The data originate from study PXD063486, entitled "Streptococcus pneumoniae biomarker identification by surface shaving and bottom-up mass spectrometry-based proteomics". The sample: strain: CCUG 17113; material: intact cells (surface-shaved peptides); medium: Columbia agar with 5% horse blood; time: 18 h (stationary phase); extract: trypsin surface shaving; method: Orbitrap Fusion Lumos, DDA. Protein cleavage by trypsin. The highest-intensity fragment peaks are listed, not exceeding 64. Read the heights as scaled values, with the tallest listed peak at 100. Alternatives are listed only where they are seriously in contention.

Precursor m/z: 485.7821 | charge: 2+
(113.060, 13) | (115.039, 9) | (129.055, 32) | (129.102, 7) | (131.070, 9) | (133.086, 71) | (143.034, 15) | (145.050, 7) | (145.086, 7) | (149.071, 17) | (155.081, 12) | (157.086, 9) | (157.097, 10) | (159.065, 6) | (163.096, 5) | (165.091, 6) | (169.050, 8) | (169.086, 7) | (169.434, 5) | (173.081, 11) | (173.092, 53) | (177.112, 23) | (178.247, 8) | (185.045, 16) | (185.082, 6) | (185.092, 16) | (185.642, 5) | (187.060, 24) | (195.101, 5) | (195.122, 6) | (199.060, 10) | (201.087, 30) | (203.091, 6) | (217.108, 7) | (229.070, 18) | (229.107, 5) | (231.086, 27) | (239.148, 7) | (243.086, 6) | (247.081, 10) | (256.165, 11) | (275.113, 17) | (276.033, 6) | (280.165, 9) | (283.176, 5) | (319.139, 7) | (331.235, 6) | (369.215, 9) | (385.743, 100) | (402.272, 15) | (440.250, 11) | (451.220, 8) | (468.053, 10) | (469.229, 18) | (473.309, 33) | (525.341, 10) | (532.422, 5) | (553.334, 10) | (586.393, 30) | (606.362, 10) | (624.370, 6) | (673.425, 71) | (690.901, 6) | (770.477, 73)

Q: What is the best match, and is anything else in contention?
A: AEPSIAALAK
Probability: 0.99
Competing matches: none in contention

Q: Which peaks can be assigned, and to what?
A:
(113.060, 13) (none) | (115.039, 9) (none) | (129.055, 32) (none) | (129.102, 7) (y1-H2O) | (131.070, 9) (none) | (133.086, 71) (none) | (143.034, 15) (none) | (145.050, 7) (none) | (145.086, 7) (none) | (149.071, 17) (none) | (155.081, 12) (none) | (157.086, 9) (none) | (157.097, 10) (none) | (159.065, 6) (none) | (163.096, 5) (none) | (165.091, 6) (none) | (169.050, 8) (none) | (169.086, 7) (none) | (169.434, 5) (none) | (173.081, 11) (none) | (173.092, 53) (a2) | (177.112, 23) (none) | (178.247, 8) (none) | (185.045, 16) (none) | (185.082, 6) (none) | (185.092, 16) (none) | (185.642, 5) (none) | (187.060, 24) (none) | (195.101, 5) (none) | (195.122, 6) (none) | (199.060, 10) (none) | (201.087, 30) (b2) | (203.091, 6) (none) | (217.108, 7) (none) | (229.070, 18) (none) | (229.107, 5) (none) | (231.086, 27) (none) | (239.148, 7) (none) | (243.086, 6) (none) | (247.081, 10) (none) | (256.165, 11) (int. IAA) | (275.113, 17) (none) | (276.033, 6) (none) | (280.165, 9) (none) | (283.176, 5) (none) | (319.139, 7) (none) | (331.235, 6) (y3) | (369.215, 9) (int. PSIA) | (385.743, 100) (y8 2+) | (402.272, 15) (y4) | (440.250, 11) (int. PSIAA) | (451.220, 8) (none) | (468.053, 10) (none) | (469.229, 18) (none) | (473.309, 33) (y5) | (525.341, 10) (none) | (532.422, 5) (none) | (553.334, 10) (int. PSIAAL) | (586.393, 30) (y6) | (606.362, 10) (none) | (624.370, 6) (none) | (673.425, 71) (y7) | (690.901, 6) (none) | (770.477, 73) (y8)

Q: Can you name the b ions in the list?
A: b2.

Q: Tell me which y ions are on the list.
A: y3, y4, y5, y6, y7 and y8.

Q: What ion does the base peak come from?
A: What appears at m/z 385.743 is y8 2+, namely the last 8 residues (PSIAALAK), charge 2+.

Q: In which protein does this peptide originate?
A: Oxidoreductase, pyridine nucleotide-disulfide class I, Mercury (II) reductase (lpd, A0A4J1XHU9), residues 196 to 205 (not unique: other genes encoding it, 7).